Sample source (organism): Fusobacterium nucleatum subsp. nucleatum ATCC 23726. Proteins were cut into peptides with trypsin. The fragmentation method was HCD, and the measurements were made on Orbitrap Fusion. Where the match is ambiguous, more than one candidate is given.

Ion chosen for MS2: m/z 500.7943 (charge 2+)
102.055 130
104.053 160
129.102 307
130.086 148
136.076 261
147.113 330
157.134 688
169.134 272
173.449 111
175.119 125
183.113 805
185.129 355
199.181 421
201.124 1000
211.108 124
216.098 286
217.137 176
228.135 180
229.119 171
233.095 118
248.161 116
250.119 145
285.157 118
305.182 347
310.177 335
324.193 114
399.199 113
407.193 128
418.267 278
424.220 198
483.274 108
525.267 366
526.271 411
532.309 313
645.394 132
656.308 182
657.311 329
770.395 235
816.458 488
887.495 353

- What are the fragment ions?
  y1 +K at 147.113 | y2 +T at 248.161 | y3 +G at 305.182 | y4 +I at 418.267 | y5 +N at 532.309 | y6 +I at 645.394 | y8 +GN at 816.458 | y9 +A at 887.495 | b2 +LA at 185.129 | y1-H2O at 129.102 | y1-NH3 at 130.086 | a2 at 157.134 | internal GNI at 285.157 | internal GNIN at 399.199

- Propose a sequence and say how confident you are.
  LAGNINIGTK
Probability correct: 0.99